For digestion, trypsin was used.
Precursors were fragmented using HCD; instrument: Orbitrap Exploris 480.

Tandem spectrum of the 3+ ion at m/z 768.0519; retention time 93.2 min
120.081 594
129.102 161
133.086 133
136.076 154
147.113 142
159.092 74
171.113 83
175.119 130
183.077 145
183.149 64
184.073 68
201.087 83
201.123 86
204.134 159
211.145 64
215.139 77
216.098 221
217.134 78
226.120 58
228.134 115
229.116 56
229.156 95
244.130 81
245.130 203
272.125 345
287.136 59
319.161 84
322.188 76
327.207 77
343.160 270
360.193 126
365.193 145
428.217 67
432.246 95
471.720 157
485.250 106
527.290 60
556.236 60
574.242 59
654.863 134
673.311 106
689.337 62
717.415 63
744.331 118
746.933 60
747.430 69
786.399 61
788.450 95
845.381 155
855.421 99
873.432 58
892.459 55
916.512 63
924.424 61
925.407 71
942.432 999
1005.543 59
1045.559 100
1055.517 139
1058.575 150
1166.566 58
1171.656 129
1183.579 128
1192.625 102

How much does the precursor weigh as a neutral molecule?
2301.134 Da, found by subtracting 1.00728 from the m/z and multiplying the difference by 3.

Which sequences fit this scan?
* SQATDAVLSFVQLPTGSDYFR - 99%

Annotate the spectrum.
y1 175.119 | y2 322.188 | y3 485.250 | y6 744.331 | y7 845.381 | y8 942.432 | y8^2+ 471.720 | y9 1055.517 | y10 1183.579 | b2 216.098 | b3 287.136 | b6 574.242 | b7 673.311 | b8 786.399 | b9 873.432 | y8-H2O 924.424 | y8-NH3 925.407 | b6-H2O 556.236 | b9-H2O 855.421 | AV internal 171.113 | LP-CO internal 183.149 | LS internal 201.123 | LP internal 211.145 | VQ internal 228.134 | PTGS internal 343.160 | imm. F 120.081 | imm. Y 136.076

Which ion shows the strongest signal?
Peak m/z 942.432 -> y8: the last 8 residues (PTGSDYFR), charge 1+.